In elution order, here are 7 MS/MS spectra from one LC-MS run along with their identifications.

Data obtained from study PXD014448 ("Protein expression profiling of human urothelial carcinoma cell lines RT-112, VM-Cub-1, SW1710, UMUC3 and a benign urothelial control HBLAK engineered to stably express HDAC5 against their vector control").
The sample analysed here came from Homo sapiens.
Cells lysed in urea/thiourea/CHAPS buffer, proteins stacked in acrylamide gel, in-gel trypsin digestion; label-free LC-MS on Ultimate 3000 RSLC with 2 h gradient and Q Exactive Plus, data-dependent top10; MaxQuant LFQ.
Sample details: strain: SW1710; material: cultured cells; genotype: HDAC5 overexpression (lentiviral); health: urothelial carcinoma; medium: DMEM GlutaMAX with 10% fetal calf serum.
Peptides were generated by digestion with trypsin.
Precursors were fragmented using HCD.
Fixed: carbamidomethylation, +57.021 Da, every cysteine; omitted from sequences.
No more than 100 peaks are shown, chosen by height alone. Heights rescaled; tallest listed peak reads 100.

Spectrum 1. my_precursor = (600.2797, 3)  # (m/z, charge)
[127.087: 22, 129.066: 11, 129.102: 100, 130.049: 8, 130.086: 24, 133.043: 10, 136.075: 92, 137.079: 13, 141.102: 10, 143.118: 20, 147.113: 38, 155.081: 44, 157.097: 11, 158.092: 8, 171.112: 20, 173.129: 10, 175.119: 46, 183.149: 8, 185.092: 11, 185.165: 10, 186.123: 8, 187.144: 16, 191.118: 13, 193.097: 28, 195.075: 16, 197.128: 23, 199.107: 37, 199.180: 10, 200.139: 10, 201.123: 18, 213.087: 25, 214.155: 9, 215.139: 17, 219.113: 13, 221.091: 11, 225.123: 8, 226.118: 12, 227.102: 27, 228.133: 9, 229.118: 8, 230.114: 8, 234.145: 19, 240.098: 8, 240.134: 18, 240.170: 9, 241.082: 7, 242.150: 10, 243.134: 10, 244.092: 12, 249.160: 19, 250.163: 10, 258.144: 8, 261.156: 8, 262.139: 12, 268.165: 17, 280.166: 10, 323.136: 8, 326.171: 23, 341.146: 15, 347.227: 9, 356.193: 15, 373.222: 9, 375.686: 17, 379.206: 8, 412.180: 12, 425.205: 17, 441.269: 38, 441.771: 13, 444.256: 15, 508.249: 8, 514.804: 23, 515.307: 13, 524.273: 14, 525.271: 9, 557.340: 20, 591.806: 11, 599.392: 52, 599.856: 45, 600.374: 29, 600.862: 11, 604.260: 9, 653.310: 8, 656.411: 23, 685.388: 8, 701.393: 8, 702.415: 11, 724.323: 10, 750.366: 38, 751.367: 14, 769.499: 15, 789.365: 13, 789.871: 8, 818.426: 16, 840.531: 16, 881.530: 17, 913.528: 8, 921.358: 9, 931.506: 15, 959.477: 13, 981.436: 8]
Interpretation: EKLGCQDAFPEVYDK
Estimated probability: 99%
Annotated peaks: y1-H2O+ at 129.102; y1-NH3+ at 130.086; imm. C(cam) at 133.043; imm. Y at 136.075; imm. Y iso1 at 137.079; y1+ at 147.113; b2-H2O+ at 240.134; b2+ at 258.144; y2+ at 262.139; y6++ at 375.686; y3+ at 425.205; y4+ at 524.273; y5+ at 653.310; y6+ at 750.366; y6+ iso1 at 751.367

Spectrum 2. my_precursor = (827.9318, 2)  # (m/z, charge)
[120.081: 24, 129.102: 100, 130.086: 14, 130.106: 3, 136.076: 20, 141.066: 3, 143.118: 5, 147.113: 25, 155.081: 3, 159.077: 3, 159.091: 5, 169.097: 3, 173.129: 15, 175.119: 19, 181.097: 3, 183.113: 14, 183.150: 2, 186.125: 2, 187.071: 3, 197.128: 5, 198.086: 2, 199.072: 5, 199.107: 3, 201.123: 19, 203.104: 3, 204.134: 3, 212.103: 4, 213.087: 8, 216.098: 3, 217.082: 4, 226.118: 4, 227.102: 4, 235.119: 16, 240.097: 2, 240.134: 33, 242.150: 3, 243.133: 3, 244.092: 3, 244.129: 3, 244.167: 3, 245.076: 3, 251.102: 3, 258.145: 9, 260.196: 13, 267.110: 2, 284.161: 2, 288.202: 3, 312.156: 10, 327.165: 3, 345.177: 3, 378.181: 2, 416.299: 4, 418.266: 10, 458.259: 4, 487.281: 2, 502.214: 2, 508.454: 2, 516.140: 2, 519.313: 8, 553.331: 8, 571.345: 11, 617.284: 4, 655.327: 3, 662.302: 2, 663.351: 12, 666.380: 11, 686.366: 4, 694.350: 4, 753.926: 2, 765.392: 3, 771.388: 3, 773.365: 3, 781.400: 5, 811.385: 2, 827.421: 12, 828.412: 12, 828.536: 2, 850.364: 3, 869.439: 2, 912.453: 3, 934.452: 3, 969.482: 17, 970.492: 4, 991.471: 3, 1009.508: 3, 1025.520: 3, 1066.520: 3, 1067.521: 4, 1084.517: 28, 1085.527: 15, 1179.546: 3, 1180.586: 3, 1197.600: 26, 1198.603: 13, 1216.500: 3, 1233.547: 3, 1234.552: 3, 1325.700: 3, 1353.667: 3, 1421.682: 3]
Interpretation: LSEKLDSTDFTGTIK
Estimated probability: 99%
Annotated peaks: imm. F at 120.081; y1-H2O+ at 129.102; y1-NH3+ at 130.086; y1-H2O+ iso1 at 130.106; TG-H2O internal at 141.066; y1+ at 147.113; TG internal at 159.077; a2+ at 173.129; b2-H2O+ at 183.113; SE-H2O internal at 199.072; b2+ at 201.123; SE internal at 217.082; EK-H2O internal at 240.134; EK internal at 258.145; y2+ at 260.196; b3-H2O+ at 312.156; SEK-H2O internal at 327.165; SEK internal at 345.177; y4+ at 418.266; b4+ at 458.259; y5+ at 519.313; b5-H2O+ at 553.331; b5+ at 571.345; y12++ at 663.351; y6+ at 666.380; b6+ at 686.366; y14++ at 771.388; y7+ at 781.400; y9+ at 969.482; y9+ iso1 at 970.492; y10+ at 1084.517; y10+ iso1 at 1085.527; y11+ at 1197.600; y11+ iso1 at 1198.603; y12+ at 1325.700

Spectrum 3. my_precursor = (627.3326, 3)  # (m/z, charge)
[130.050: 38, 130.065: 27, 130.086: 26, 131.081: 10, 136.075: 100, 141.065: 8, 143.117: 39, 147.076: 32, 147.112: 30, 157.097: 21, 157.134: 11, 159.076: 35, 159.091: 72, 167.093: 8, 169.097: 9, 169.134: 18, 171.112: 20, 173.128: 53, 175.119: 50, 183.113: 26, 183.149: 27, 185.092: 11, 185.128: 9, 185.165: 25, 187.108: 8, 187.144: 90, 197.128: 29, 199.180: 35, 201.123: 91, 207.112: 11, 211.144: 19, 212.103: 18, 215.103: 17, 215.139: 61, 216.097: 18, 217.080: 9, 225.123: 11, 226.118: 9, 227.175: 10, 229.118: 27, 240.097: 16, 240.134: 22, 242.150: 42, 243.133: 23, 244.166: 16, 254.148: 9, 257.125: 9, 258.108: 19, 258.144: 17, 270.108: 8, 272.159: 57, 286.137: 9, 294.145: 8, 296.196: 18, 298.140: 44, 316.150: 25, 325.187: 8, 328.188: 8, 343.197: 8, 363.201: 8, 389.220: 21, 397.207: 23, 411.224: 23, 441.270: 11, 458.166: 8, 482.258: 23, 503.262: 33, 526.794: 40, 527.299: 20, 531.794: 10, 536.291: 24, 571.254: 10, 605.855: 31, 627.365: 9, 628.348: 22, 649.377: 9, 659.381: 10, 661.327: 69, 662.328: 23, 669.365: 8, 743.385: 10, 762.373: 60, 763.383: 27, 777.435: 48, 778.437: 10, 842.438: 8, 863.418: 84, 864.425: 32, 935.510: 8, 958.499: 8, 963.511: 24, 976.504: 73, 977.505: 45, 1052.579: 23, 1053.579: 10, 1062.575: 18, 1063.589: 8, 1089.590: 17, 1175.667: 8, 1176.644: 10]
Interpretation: TRREM(ox)QSVVQLIM(ox)TR
Estimated probability: 90%
Annotated peaks: y1+ at 175.119; y3++ at 212.103; b4++ at 272.159; y5++ at 325.187; y6++ at 389.220; y9++ at 531.794; y4+ at 536.291; y5+ at 649.377; y11++ at 669.365; y6+ at 777.435; y6+ iso1 at 778.437

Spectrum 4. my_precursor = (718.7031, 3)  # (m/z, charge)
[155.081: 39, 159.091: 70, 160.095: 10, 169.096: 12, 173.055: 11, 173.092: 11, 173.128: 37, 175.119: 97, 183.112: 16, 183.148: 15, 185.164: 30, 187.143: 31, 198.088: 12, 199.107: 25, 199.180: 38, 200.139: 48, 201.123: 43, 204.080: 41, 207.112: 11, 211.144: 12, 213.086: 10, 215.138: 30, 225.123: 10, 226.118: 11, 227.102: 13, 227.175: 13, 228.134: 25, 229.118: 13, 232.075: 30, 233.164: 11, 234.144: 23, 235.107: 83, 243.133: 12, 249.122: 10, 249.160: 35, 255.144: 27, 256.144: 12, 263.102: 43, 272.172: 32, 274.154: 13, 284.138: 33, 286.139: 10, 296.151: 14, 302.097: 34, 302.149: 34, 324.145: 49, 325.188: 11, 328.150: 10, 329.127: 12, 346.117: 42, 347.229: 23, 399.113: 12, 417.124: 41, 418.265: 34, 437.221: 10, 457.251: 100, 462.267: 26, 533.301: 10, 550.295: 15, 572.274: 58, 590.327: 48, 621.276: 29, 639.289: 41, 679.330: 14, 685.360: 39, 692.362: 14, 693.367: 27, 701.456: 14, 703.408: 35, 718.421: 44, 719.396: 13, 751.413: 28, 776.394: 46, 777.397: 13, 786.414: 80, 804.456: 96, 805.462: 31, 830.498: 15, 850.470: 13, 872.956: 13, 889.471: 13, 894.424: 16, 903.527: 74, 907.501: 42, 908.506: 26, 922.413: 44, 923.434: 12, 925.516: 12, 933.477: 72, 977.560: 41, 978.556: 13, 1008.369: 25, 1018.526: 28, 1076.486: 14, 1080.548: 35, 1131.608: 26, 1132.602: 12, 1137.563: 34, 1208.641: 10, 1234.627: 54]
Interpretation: DFFPETGTKIELPELFDR
Estimated probability: 90%
Annotated peaks: y1+ at 175.119; a2+ at 235.107; b2+ at 263.102; y3+ at 437.221; y4+ at 550.295; y5+ at 679.330; y13-NH3++ at 751.413; y6+ at 776.394; y6+ iso1 at 777.397; y15++ at 872.956; y7+ at 889.471; y8+ at 1018.526; y9+ at 1131.608; y9+ iso1 at 1132.602

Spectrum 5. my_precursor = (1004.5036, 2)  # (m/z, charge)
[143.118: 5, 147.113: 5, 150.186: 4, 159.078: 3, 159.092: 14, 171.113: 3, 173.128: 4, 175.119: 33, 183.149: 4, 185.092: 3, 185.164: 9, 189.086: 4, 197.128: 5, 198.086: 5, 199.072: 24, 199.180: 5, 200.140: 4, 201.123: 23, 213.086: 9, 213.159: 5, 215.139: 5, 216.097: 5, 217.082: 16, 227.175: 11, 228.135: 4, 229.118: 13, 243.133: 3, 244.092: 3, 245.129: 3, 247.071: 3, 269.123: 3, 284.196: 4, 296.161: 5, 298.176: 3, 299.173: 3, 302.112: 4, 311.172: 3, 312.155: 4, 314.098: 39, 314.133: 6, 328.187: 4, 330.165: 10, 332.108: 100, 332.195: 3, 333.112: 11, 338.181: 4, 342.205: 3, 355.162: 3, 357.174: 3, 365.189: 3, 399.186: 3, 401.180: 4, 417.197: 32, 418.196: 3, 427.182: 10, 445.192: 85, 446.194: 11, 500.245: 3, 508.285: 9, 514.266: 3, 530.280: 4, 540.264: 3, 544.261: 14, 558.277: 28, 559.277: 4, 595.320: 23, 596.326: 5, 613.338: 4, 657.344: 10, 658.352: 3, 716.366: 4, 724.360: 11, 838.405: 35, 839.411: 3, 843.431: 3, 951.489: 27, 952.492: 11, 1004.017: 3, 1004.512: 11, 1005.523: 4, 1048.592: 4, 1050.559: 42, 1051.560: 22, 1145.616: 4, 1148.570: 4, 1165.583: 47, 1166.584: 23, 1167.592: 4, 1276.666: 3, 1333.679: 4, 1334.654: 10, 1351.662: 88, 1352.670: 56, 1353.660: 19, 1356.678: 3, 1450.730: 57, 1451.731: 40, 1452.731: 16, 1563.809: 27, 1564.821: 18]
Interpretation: DTDIIVWDVINESGLYR
Estimated probability: 99%
Annotated peaks: GL-CO internal at 143.118; imm. W at 159.092; GL internal at 171.113; y1+ at 175.119; IV-CO internal at 185.164; a2+ at 189.086; b2-H2O+ at 199.072; II-CO internal at 199.180; IN-CO internal at 200.140; DI-CO internal at 201.123; IV internal at 213.159; NE-CO internal at 216.097; b2+ at 217.082; II internal at 227.175; IN internal at 228.135; DI internal at 229.118; NE internal at 244.092; WD internal at 302.112; TDI-H2O internal at 312.155; b3-H2O+ at 314.098; DVI internal at 328.187; TDI internal at 330.165; b3+ at 332.108; b3+ iso1 at 333.112; y2+ at 338.181; INE internal at 357.174; VWD internal at 401.180; a4+ at 417.197; a4+ iso1 at 418.196; b4-H2O+ at 427.182; b4+ at 445.192; b4+ iso1 at 446.194; y4+ at 508.285; IVWD internal at 514.266; a5+ at 530.280; b5-H2O+ at 540.264; b5+ at 558.277; b5+ iso1 at 559.277; y5+ at 595.320; y5+ iso1 at 596.326; b6+ at 657.344; b6+ iso1 at 658.352; y6+ at 724.360; y7+ at 838.405; y7+ iso1 at 839.411; b7+ at 843.431; y8+ at 951.489; y8+ iso1 at 952.492; y9+ at 1050.559; y9+ iso1 at 1051.560; y10+ at 1165.583; y10+ iso1 at 1166.584; y10+ iso2 at 1167.592; y11+ at 1351.662; y11+ iso1 at 1352.670; y12+ at 1450.730; y12+ iso1 at 1451.731; y12+ iso2 at 1452.731; y13+ at 1563.809; y13+ iso1 at 1564.821

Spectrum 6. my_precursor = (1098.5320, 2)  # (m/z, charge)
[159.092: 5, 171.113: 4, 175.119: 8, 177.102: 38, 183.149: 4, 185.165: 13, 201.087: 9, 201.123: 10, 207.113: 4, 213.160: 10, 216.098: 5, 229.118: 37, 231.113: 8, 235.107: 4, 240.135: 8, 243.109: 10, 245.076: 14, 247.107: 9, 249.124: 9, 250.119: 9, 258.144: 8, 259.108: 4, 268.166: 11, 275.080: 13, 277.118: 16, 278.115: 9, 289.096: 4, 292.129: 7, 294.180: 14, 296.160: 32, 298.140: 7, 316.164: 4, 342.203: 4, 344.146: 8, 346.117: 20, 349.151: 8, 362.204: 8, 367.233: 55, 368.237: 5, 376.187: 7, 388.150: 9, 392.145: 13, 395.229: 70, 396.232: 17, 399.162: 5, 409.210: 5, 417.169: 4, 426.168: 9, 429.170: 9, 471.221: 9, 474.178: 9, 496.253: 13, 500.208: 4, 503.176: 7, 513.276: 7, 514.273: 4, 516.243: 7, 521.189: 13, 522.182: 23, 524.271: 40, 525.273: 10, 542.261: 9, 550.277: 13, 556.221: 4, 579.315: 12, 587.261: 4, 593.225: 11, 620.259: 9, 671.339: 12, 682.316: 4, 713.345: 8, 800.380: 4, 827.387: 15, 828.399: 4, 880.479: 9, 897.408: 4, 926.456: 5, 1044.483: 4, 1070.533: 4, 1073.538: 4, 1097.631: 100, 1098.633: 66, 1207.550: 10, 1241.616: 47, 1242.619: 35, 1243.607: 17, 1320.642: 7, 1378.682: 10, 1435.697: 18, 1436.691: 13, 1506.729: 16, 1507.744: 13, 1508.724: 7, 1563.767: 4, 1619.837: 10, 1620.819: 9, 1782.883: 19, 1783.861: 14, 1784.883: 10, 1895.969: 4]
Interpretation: EAFSVVGSVLYFTNFCLDK
Estimated probability: 90%
Annotated peaks: b2+ at 201.087; b4-H2O+ at 417.169; b5-H2O+ at 516.243; y5+ at 682.316; y7+ at 897.408; y8+ at 1044.483; y9+ at 1207.550; y10+ at 1320.642; y12+ at 1506.729; y12+ iso1 at 1507.744; y13+ at 1563.767

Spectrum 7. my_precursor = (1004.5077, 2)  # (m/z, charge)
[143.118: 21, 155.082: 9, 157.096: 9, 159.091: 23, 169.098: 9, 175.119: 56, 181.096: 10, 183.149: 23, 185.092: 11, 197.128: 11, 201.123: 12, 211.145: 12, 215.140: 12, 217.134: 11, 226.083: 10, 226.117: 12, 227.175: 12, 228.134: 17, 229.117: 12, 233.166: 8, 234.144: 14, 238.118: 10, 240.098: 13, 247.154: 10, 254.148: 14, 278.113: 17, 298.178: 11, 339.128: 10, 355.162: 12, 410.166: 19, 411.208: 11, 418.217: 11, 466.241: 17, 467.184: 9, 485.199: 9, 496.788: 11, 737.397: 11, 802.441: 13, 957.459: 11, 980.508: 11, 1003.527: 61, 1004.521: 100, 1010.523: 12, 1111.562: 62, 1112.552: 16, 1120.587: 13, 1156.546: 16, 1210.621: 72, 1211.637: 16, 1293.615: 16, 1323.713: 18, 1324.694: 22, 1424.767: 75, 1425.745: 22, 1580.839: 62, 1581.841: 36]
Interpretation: DGPSAGVTIVTCLASLFSGR
Estimated probability: 99%
Annotated peaks: GP internal at 155.082; GV internal at 157.096; y1+ at 175.119; PS internal at 185.092; TI-H2O internal at 197.128; VT internal at 201.123; TI internal at 215.140; AGV internal at 228.134; b4-H2O+ at 339.128; b5-H2O+ at 410.166; y4+ at 466.241; b6-H2O+ at 467.184; b6+ at 485.199; y7+ at 737.397; b11-H2O+ at 980.508; y9+ at 1010.523; y10+ at 1111.562; y11+ at 1210.621; y12+ at 1323.713; y13+ at 1424.767; y15+ at 1580.839; y15+ iso1 at 1581.841